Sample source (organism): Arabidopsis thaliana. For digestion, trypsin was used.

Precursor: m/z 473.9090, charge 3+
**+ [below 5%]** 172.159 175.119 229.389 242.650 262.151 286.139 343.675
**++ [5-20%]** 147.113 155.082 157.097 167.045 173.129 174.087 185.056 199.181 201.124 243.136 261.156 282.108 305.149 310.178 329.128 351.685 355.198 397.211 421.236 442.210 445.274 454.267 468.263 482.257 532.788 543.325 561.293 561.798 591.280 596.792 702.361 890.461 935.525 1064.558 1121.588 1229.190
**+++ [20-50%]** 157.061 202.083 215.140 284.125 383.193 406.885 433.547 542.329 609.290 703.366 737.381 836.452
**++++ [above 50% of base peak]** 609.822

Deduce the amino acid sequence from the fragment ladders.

Charge 3+ and m/z 473.9090 put the neutral mass of the precursor at 1418.705 Da.

Start at 19.018 (water plus a proton) and follow the y series from the C-terminus:
y1 147.113: +128.095 = K
y2 310.178: +163.065 = Y
y3 397.211: +87.033 = S
y5 609.290: +212.079 = a gap (could be D + P, in either order)
y6 737.381: +128.091 = K
y7 836.452: +99.071 = V
y8 935.525: +99.073 = V
y9 1064.558: +129.033 = E
y10 1121.588: +57.030 = G
Intact peptide (MH+) less the final y ion: 298.12 = an open gap

What the steps support is [298.12 Da]GEVVK[212.079 Da]SYK; they leave the rest open.

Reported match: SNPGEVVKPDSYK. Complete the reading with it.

SNP weighs 298.128, for the gap of 298.12.
PD weighs 212.080, for the gap of 212.079.
The peptide's calculated mass is 1418.704 Da.

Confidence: very strong
Explained peaks:
609.822 → y11^2+
406.885 → y11^3+
609.290 → y5
284.125 → internal PGE
202.083 → b2
737.381 → y6
836.452 → y7
383.193 → internal PGEV
185.056 → b2-17
1121.588 → y10
155.082 → internal PG
397.211 → y3
561.798 → y10^2+ M+1
935.525 → y8
532.788 → y9^2+
147.113 → y1
561.293 → y10^2+
591.280 → y5-18
890.461 → b9-18
1064.558 → y9
468.263 → y8^2+
310.178 → y2
282.108 → b3-17
174.087 → a2
305.149 → y5^2+
286.139 → internal GEV